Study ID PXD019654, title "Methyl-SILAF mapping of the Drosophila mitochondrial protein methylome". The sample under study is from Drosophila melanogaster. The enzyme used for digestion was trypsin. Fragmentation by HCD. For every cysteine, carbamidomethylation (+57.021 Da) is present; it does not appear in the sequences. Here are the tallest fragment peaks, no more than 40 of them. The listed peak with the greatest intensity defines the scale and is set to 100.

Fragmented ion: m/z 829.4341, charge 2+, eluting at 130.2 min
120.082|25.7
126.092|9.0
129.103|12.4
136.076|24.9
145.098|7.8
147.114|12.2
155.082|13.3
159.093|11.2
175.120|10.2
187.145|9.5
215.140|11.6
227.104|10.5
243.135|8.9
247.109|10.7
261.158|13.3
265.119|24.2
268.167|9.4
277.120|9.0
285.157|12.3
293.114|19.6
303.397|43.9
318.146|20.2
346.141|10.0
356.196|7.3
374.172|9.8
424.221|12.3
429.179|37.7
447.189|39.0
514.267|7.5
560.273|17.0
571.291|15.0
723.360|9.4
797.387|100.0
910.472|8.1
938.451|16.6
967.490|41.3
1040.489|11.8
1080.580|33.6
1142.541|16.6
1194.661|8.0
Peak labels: 147.114 y1; 261.158 y2; 424.221 y3; 571.291 y4; 797.387 y6; 910.472 y7; 967.490 y8; 1080.580 y9; 293.114 b2; 129.103 y1-H2O; 346.141 b3-H2O; 447.189 b4-H2O; 560.273 b5-H2O; 265.119 a2; 187.145 internal TI-CO; 215.140 internal TI; 227.104 internal PE; 268.167 internal GIP; 277.120 internal EF; 374.172 internal PEF; 120.082 F immonium; 136.076 Y immonium
ID: EYATIIGIPEFYNK
Confidence: confident
PTMs: none
Formula: C79H116N16O23
Precursor error: +8.3 ppm
Explained intensity: 64%
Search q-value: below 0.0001
Observed mass: 1656.854 Da
Residues the ladder does not order: E1-Y2, A3-I5, P9-E10